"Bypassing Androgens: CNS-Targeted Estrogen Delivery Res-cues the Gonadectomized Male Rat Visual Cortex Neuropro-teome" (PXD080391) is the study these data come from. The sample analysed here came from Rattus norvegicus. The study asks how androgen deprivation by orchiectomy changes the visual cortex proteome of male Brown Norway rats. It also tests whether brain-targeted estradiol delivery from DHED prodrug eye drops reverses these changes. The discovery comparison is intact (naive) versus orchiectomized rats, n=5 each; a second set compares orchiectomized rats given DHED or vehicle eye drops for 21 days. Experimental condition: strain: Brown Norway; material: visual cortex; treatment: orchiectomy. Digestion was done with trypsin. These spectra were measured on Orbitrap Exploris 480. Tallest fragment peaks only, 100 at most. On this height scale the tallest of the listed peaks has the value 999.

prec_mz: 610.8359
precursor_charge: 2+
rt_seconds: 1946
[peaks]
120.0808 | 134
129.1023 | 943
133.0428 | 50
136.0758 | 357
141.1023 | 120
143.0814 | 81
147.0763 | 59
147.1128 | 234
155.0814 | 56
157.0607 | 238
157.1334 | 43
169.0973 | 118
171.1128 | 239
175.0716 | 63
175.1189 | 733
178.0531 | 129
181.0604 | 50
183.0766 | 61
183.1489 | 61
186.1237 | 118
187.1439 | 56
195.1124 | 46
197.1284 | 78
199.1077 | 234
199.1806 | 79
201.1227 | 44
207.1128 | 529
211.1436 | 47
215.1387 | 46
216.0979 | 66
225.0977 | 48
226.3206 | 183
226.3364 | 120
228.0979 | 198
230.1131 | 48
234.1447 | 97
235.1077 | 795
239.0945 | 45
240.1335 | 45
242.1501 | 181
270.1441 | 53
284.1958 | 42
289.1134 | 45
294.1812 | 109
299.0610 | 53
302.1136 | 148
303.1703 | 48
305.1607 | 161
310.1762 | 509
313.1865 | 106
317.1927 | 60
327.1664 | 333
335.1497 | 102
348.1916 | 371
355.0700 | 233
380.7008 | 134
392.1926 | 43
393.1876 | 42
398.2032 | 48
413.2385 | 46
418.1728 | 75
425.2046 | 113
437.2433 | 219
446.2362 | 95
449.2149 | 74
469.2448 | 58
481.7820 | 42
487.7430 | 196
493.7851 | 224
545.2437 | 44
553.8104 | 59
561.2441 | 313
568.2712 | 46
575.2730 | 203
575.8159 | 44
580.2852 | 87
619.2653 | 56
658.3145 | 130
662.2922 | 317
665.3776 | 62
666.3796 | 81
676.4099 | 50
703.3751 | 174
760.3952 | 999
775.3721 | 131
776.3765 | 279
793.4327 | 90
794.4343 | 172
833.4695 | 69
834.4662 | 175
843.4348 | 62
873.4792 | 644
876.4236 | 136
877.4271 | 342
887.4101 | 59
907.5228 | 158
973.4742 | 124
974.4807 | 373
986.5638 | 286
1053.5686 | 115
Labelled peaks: imm(Y) at 136.08, y1 at 175.12, a2 at 207.11, b2 at 235.11, internal LLG at 284.20, y3 at 317.19, b3 at 348.19, y7^2 at 380.70, y8^2 at 437.24, y4 at 446.24, y9^2 at 493.79, y5 at 575.27, y6 at 703.38, y7 at 760.40, y8 at 873.48, y9 at 986.56
Rank 1: AYLLGKEEAAR, firm, 99%
Mods: none | Calculated mass: 1219.6561 Da | Error: +1.0 ppm | Share of listed intensity explained: 35% | Cleavages seen: 8 of 10 | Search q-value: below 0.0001 | Source protein: Sequestosome-1 (Sqstm1, O08623) | Protein's organism: Rattus norvegicus | Stretches of unproven order: A1-Y2
Looks chimeric with: SSAPTITPEC[Carbamidomethyl]R [z=2] - b2 at 175.07, y2 at 335.15, y4 at 561.24, y5 at 662.29, y6 at 775.37, y7 at 876.42, y8 at 973.47